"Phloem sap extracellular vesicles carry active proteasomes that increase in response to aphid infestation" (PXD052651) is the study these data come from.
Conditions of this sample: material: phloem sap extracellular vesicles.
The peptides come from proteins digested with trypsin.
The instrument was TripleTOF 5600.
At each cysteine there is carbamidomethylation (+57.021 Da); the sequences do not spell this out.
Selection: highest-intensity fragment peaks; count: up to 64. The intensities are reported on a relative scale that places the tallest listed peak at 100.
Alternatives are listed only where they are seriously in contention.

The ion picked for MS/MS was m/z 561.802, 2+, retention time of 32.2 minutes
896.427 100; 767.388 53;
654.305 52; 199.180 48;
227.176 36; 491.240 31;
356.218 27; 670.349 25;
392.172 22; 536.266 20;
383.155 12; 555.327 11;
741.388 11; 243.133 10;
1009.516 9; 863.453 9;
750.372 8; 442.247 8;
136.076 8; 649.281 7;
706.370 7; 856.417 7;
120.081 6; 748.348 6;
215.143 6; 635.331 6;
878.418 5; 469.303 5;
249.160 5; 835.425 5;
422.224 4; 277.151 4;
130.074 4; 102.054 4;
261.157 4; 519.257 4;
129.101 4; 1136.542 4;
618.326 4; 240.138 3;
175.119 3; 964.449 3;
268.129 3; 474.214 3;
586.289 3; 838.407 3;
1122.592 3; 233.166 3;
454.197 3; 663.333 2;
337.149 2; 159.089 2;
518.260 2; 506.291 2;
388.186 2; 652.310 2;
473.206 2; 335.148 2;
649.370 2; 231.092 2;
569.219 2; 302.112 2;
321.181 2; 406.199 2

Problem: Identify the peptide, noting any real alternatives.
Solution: LLELYVGCR (near certain)

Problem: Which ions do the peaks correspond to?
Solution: [(102.054, "imm(E)"), (136.076, "imm(Y)"), (175.119, "y1+"), (199.180, "a2+"), (227.176, "b2+"), (243.133, "int. LE"), (335.148, "y2+"), (356.218, "b3+"), (388.186, "int. ELY-H2O"), (392.172, "y3+"), (406.199, "int. ELY"), (469.303, "b4+"), (474.214, "y4-NH3+"), (491.240, "y4+"), (654.305, "y5+"), (767.388, "y6+"), (878.418, "y7-H2O+"), (896.427, "y7+"), (1009.516, "y8+"), (1122.592, "precursor+")]

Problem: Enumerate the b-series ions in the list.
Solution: b2, b3 and b4.

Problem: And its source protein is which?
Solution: Proteinase inhibitor I25, cystatin (E5676_scaffold83G001230, A0A5D3C2L1), residues 88 to 96.

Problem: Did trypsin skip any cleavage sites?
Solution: No site was missed.

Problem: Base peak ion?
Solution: m/z 896.427 is y7+: the last 7 residues (ELYVGCR), charge 1+.